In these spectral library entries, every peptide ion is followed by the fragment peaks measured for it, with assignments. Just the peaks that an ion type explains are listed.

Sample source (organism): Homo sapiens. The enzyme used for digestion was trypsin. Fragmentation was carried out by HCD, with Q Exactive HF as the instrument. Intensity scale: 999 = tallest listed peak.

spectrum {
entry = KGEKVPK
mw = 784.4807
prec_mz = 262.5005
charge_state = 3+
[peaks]
70.066(429) = imm(P)
72.082(542) = imm(V)
74.061(51) = y1(2+)
84.082(999) = imm(K-NH3)
101.108(46) = a1
122.587(47) = y2(2+)
129.103(449) = y1-H2O
130.087(103) = y1-NH3
147.113(196) = y1
169.098(34) = b2-NH3
226.156(89) = y2-H2O
244.167(304) = y2
256.826(69) = prec-NH3(3+)
297.156(29) = b3-H2O
298.140(58) = b3-NH3
315.166(51) = b3
329.200(64) = y6(2+)
414.235(55) = internal-GEKV
426.235(50) = b4-NH3
443.261(37) = b4
}
Conf.: probable

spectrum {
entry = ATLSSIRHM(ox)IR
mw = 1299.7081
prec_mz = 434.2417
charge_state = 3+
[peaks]
145.097(381) = a2
155.082(53) = b2-H2O
173.092(252) = b2
173.128(27) = internal-LS-CO
175.119(163) = y1
187.144(208) = internal-TL-CO
197.129(66) = internal-TL-H2O
201.123(22) = internal-LS
215.139(27) = internal-TL
268.166(49) = b3-H2O
270.194(27) = y2-H2O
288.202(86) = y2
464.762(146) = y7(2+)
476.278(669) = y8-CH4SO(2+)
499.273(40) = y8-H2O(2+)
499.766(76) = y8-NH3(2+)
508.277(999) = y8(2+)
532.820(896) = y9-CH4SO(2+)
555.818(48) = y9-H2O(2+)
556.306(80) = y9-NH3(2+)
564.819(860) = y9(2+)
572.299(31) = y4
583.345(263) = y10-CH4SO(2+)
606.336(34) = y10-H2O(2+)
615.342(255) = y10(2+)
}
Conf.: confident